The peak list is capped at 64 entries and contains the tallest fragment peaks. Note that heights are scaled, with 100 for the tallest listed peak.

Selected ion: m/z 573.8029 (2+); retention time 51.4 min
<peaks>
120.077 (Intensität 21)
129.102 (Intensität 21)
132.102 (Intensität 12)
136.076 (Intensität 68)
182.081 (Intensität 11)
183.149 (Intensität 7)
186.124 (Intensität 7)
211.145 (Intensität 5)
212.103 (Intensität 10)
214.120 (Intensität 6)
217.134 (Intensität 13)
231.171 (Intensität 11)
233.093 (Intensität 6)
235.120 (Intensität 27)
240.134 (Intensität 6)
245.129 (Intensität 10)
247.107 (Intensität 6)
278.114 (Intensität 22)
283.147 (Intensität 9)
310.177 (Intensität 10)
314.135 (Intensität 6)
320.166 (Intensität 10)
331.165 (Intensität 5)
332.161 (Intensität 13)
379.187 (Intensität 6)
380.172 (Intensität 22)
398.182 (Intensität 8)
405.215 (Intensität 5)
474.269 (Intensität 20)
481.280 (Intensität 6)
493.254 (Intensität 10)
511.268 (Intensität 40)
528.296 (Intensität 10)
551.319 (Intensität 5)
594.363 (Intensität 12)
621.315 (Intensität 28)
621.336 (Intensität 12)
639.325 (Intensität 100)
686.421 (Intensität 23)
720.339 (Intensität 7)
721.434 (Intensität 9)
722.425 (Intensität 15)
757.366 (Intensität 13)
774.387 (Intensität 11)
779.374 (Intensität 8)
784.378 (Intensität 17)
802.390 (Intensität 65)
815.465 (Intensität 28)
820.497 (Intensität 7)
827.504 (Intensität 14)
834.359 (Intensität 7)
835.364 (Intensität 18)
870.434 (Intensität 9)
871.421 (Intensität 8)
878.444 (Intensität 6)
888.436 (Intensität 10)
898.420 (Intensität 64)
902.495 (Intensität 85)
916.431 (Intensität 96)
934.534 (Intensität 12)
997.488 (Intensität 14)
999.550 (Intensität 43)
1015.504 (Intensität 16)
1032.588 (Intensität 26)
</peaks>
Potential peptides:
* HPYIQYNVL: 99%
Modifications: none; Chemical formula: C55H79N13O14; Theoretical neutral mass: 1145.5869 Da; Mass error: +3.7 ppm; Share of listed intensity explained: 54%; Bond coverage: 7 of 8; Organism: Homo sapiens; Observed mass: 1145.591 Da
Assigned peaks: 132.102 y1, 136.076 imm(Y), 186.124 int NV-CO, 214.120 int NV, 231.171 y2, 235.120 b2, 278.114 int YN, 320.166 b5++, 380.172 b3-H2O, 398.182 b3, 405.215 int YIQ, 493.254 b4-H2O, 511.268 b4, 621.315 b5-H2O, 639.325 b5, 779.374 int PYIQYN, 784.378 b6-H2O, 802.390 b6, 888.436 a7, 898.420 b7-H2O, 916.431 b7, 997.488 b8-H2O, 1015.504 b8

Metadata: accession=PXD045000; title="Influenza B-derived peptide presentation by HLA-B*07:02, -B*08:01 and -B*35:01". The sample derives from Homo sapiens. Experimental condition: strain: C1R.B*35:01; material: B-lymphoblastoid cells; genotype: transfected with HLA-B*35:01; treatment: uninfected; extract: HLA class I peptides immunopurified with W6/32 antibody; fraction: pool 2. These peptides were analyzed without prior protease digestion. Run on Q Exactive.